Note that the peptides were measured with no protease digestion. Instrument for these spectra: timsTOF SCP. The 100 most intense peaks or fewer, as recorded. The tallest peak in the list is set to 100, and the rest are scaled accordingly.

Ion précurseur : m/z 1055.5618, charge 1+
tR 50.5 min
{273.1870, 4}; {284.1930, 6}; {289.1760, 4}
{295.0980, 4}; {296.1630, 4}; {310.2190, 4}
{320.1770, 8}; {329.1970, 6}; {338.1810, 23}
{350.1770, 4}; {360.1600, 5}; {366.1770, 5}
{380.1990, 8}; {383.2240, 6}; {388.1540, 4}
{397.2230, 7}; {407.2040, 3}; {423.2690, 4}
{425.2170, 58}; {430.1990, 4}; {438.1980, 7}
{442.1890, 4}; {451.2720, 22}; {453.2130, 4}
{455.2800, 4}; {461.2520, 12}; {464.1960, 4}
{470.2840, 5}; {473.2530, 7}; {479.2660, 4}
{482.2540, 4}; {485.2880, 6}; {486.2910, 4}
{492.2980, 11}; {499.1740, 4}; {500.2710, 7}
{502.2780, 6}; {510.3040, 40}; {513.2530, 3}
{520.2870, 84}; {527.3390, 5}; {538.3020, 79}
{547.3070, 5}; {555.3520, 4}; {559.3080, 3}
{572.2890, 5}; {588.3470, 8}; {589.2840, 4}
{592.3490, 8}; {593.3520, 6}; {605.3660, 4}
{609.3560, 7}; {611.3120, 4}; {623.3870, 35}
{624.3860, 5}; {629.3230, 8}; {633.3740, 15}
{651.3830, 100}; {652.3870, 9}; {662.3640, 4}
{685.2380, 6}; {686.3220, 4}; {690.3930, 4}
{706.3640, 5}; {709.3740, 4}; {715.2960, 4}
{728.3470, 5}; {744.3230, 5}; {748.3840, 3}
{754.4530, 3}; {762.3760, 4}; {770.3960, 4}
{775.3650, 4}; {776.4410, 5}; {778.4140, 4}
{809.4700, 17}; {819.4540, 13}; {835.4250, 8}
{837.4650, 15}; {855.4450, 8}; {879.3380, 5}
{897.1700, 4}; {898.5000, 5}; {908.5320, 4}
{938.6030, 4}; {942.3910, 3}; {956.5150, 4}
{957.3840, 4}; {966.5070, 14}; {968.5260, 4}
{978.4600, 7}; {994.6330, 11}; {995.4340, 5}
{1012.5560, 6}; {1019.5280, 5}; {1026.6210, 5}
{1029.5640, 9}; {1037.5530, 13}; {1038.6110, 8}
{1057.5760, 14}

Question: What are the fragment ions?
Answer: 855.45 (y7); 968.53 (y8 +L); 338.18 (b3 +SLH); 425.22 (b4 +S); 538.30 (b5 +L); 651.38 (b6 +L); 837.47 (b7 +W); 966.51 (b8 +E); 407.20 (b4-18); 520.29 (b5-18); 633.37 (b6-18); 819.45 (b7-18); 397.22 (a4); 510.30 (a5); 623.39 (a6); 809.47 (a7); 1037.55 (precursor-18); 451.27 (int LHSL); 624.39 (a6 13C); 652.39 (b6 13C)

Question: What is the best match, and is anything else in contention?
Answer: SLHSLLWEA
Reliability: near certain
Alternatives: nothing close

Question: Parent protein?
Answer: Disabled homolog 2-interacting protein (DAB2IP, Q5VWQ8), residues 619 to 627.